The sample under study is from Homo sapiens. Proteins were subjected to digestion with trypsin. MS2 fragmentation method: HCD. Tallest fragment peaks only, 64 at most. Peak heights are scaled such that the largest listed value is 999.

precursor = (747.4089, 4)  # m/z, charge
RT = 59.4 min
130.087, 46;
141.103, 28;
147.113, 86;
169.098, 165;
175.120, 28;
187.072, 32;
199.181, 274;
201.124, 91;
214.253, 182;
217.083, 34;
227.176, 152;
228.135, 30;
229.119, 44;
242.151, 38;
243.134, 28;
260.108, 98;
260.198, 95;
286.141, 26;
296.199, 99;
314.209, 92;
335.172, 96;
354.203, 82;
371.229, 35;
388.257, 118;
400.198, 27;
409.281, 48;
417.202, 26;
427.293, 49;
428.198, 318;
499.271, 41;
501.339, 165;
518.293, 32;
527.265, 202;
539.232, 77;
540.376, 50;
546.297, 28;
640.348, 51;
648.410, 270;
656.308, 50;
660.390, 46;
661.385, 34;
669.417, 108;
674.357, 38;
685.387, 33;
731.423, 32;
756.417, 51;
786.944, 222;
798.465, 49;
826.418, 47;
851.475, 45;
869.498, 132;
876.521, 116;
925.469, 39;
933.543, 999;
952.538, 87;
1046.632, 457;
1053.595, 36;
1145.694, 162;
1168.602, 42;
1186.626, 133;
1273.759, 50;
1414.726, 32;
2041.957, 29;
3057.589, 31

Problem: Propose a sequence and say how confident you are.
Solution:
- LLSLLEEATTDVEPAMQVIGEVFLQIK | very strong

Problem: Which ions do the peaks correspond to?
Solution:
ion	m/z
y1-NH3	130.087
internal PA-CO	141.103
y1	147.113
internal PA	169.098
internal GE	187.072
a2	199.181
internal LS	201.124
internal TD	217.083
b2	227.176
internal QV	228.135
internal VE	229.119
internal LQ	242.151
internal LE	243.134
internal MQ	260.108
y2	260.198
internal GEV	286.141
b3-H2O	296.199
b3	314.209
y3-NH3	371.229
y3	388.257
b4-H2O	409.281
internal TTDV	417.202
b4	427.293
internal PAMQ	428.198
y4	501.339
internal PAMQV	527.265
b5	540.376
internal PAMQVI	640.348
y5	648.410
b6	669.417
y14++	786.944
b7	798.465
y15++	851.475
b8	869.498
y7	876.521
y8	933.543
b9-H2O	952.538
y9	1046.632
b10-H2O	1053.595
y10	1145.694
b11-H2O	1168.602
b11	1186.626
y11	1273.759
b13	1414.726

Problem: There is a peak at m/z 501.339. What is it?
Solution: The peak at m/z 501.339 is the ion y4, which here means the last 4 residues (LQIK), charge 1+.

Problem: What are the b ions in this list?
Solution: b2, b3, b4, b5, b6, b7, b8, b11 and b13.